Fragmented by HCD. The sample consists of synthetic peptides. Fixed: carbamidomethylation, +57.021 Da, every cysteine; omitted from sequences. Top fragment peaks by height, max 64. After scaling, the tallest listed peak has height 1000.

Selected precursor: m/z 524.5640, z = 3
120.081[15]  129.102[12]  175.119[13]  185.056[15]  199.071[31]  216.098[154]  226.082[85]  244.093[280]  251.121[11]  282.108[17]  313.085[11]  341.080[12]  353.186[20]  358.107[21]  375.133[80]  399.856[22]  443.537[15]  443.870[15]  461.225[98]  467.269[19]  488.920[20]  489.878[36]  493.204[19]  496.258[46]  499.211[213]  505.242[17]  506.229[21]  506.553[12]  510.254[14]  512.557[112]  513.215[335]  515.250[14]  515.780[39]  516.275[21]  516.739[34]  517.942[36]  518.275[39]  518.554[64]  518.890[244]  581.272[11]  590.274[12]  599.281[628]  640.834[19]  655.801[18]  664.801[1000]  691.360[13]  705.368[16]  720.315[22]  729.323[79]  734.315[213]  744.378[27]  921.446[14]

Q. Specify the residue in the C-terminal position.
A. Arginine, written R.

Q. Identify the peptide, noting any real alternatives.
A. NEMFESEWSKER (prob. 0.99)

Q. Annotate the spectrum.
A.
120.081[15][Imm-F]  129.102[12][?]  175.119[13][y1]  185.056[15][?]  199.071[31][?]  216.098[154][a2]  226.082[85][b2-H2O]  244.093[280][b2]  251.121[11][?]  282.108[17][?]  313.085[11][?]  341.080[12][?]  353.186[20][y5++]  358.107[21][b3-NH3]  375.133[80][b3]  399.856[22][y9+++]  443.537[15][y10+++]  443.870[15][y10+++ iso1]  461.225[98][y7++]  467.269[19][?]  488.920[20][?]  489.878[36][?]  493.204[19][?]  496.258[46][?]  499.211[213][?]  505.242[17][?]  506.229[21][?]  506.553[12][?]  510.254[14][?]  512.557[112][?]  513.215[335][?]  515.250[14][?]  515.780[39][?]  516.275[21][?]  516.739[34][y8-H2O++]  517.942[36][?]  518.275[39][?]  518.554[64][?]  518.890[244][prec-NH3+++]  581.272[11][?]  590.274[12][y9-H2O++]  599.281[628][y9++]  640.834[19][?]  655.801[18][y10-H2O++]  664.801[1000][y10++]  691.360[13][?]  705.368[16][y5]  720.315[22][y11-H2O++]  729.323[79][y11++]  734.315[213][?]  744.378[27][?]  921.446[14][y7]